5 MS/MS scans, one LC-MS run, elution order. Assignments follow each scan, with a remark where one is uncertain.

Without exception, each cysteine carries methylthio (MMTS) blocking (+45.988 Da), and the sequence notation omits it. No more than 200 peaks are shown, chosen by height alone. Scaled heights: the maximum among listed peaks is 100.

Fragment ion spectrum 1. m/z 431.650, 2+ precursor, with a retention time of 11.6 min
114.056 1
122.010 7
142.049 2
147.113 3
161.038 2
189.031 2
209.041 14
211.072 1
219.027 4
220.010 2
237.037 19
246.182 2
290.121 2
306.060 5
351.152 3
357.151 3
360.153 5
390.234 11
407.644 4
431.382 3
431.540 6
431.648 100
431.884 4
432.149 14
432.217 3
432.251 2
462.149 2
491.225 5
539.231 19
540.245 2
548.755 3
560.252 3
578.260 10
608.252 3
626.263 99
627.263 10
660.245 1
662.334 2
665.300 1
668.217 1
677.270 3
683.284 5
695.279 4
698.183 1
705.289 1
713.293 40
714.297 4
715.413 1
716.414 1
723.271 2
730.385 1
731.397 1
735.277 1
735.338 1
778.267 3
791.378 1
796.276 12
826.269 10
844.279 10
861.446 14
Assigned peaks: 147.11 y1 +K; 246.18 y2 +V; 390.23 y4 +GS; 539.23 y5 +C; 626.26 y6 +S; 713.29 y7 +S; 357.15 y7^2+; 237.04 b2 +CS; 608.25 y6-H2O; 695.28 y7-H2O; 219.03 b2-H2O; 306.06 b3-H2O; 698.18 b7-H2O; 122.01 a1; 209.04 a2; 431.65 parent^2+; 432.15 parent^2+ iso1; 627.26 y6 iso1; 714.30 y7 iso1
Plausible peptides:
1. CSSCGSVK, 95%
PTMs: only the fixed ones
Calculated monoisotopic mass: 861.2853 Da
Bond coverage: 6 of 7

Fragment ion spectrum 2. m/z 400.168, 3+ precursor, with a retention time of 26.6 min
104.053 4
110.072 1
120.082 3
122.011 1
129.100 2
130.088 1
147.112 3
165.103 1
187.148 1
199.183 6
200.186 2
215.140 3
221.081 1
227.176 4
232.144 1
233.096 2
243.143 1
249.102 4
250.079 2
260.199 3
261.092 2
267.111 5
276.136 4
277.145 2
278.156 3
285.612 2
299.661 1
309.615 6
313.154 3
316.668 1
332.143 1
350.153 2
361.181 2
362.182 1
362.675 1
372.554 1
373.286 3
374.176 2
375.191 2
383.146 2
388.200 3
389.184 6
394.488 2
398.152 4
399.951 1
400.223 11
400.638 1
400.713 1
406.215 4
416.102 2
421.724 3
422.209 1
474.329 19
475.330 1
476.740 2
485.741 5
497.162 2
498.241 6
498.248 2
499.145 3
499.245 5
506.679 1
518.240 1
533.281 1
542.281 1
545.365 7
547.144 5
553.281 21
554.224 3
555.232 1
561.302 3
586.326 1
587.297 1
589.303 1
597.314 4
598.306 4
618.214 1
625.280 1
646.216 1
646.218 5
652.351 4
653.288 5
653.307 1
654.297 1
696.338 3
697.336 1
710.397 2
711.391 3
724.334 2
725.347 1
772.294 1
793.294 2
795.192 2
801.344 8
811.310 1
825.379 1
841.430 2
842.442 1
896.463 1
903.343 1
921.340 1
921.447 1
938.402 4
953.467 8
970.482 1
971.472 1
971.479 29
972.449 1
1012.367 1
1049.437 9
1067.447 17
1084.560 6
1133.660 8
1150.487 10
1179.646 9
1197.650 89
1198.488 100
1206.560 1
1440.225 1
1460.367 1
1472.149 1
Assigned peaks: 147.11 y1 +K; 278.16 y2 +M; 406.22 y3 +Q; 553.28 y4 +F; 277.15 y4^2+; 652.35 y5 +V; 801.34 y6 +C; 938.40 y7 +H; 1067.45 y8 +E; 261.09 b2 +ME; 398.15 b3 +H; 547.14 b4 +C; 646.22 b5 +V; 793.29 b6 +F; 921.34 b7 +Q; 129.10 y1-H2O; 130.09 y1-NH3; 388.20 y3-H2O; 389.18 y3-NH3; 1049.44 y8-H2O; 903.34 b7-H2O; 233.10 a2; 618.21 a5; 394.49 parent-NH3^3+; 1198.49 parent; 416.10 internal EHC; 104.05 Imm-M; 110.07 Imm-H; 120.08 Imm-F
Plausible peptides:
1. MEHCVFQMK, 99%
PTMs: only the fixed ones
Calculated monoisotopic mass: 1197.4803 Da
Bond coverage: 8 of 8

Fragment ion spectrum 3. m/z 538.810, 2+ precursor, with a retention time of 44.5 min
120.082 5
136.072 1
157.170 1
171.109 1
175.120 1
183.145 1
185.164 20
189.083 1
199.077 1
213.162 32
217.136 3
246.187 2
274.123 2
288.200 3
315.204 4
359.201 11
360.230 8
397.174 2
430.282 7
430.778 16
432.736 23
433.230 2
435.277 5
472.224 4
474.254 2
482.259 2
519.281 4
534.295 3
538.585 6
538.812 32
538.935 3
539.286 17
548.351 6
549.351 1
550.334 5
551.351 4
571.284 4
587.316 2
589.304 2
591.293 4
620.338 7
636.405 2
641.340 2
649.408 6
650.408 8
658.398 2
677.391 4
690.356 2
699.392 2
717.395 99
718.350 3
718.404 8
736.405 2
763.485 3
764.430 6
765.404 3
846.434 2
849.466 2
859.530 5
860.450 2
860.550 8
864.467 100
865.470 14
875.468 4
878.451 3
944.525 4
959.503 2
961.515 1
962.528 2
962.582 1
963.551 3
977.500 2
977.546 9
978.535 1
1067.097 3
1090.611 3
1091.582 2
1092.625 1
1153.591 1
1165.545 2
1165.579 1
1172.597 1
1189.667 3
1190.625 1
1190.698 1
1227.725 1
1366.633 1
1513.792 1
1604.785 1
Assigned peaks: 246.19 y2 +VK; 620.34 y5 +TSW; 717.40 y6 +P; 359.20 y6^2+; 864.47 y7 +F; 432.74 y7^2+; 977.55 y8 +L; 213.16 b2 +VL; 360.23 b3 +F; 699.39 y6-H2O; 185.16 a2; 538.81 parent^2+; 274.12 internal SW; 472.22 internal PTSW; 571.28 internal PTSWV; 120.08 Imm-F; 718.40 y6 iso1; 865.47 y7 iso1; 978.54 y8 iso1
Plausible peptides:
1. VLFPTSWVK, 85%
PTMs: none
Calculated monoisotopic mass: 1075.6066 Da
Bond coverage: 5 of 8

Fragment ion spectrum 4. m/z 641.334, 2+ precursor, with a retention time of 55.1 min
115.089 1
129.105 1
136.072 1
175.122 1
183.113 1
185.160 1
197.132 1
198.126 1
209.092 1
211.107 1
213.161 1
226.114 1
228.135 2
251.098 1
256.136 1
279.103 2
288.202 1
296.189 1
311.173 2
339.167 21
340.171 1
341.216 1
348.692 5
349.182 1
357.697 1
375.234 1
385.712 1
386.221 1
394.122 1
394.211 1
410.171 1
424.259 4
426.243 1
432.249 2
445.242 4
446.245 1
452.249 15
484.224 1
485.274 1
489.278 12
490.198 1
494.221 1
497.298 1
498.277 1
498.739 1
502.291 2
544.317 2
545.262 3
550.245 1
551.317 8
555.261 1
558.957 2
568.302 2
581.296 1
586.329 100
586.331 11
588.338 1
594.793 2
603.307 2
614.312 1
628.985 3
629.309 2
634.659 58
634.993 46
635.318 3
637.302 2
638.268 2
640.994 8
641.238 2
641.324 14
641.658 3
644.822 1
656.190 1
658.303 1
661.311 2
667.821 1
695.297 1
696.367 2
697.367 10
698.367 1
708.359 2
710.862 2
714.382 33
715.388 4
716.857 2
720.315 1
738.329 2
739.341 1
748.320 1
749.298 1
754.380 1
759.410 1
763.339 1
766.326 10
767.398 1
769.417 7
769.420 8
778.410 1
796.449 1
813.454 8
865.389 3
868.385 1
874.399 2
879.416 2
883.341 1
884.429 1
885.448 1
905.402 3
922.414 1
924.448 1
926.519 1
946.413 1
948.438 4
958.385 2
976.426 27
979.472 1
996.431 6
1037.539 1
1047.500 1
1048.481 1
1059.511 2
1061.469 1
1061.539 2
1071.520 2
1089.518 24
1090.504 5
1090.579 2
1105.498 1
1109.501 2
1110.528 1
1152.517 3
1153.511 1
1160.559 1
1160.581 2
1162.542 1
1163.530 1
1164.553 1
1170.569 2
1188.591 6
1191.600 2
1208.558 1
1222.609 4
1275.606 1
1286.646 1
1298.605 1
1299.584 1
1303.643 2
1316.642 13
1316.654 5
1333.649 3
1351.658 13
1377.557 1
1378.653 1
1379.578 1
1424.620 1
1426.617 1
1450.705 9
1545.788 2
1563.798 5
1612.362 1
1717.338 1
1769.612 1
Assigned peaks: none made
Plausible peptides: no reliable match

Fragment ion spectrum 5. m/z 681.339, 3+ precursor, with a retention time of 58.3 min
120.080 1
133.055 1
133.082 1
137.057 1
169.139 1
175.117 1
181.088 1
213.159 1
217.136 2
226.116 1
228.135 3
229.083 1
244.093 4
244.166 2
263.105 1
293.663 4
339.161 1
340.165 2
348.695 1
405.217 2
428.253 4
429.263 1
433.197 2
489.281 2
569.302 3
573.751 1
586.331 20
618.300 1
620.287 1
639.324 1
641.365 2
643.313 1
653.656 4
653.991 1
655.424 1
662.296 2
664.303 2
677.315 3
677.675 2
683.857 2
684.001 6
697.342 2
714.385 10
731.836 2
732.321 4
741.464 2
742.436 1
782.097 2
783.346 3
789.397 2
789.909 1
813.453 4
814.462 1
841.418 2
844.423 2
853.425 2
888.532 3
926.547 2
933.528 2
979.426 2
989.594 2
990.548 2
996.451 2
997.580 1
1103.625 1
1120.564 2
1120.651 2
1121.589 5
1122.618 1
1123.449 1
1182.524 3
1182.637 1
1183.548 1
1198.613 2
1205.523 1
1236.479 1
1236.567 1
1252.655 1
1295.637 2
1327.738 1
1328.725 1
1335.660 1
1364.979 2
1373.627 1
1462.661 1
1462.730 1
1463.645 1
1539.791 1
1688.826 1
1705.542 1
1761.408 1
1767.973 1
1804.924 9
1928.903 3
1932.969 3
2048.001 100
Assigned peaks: none made
Plausible peptides: unassigned

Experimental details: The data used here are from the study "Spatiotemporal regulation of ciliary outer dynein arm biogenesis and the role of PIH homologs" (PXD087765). Species sampled: Trypanosoma brucei. The study examines how PIH proteins, acting as cytoplasmic assembly factors, contribute to outer dynein arm assembly in Trypanosoma brucei. Proximity labelling (BioID) of four PIH proteins was performed, and cytosolic outer dynein arm complexes were pulled down via YFP-tagged intermediate chain IC1 from wild-type and PIH1D1 RNAi-depleted cells (72 h induction) to identify interactors. YFP-IC1 captured on GFP-Trap beads (BioID2 baits on streptavidin beads); on-bead TCEP reduction, MMTS alkylation, overnight trypsin digestion, desalting; LC-MS/MS on TripleTOF 5600. Sample conditions: genotype: PIH1D1 RNAi knockdown. The proteins were cleaved with trypsin. Run on TripleTOF 5600.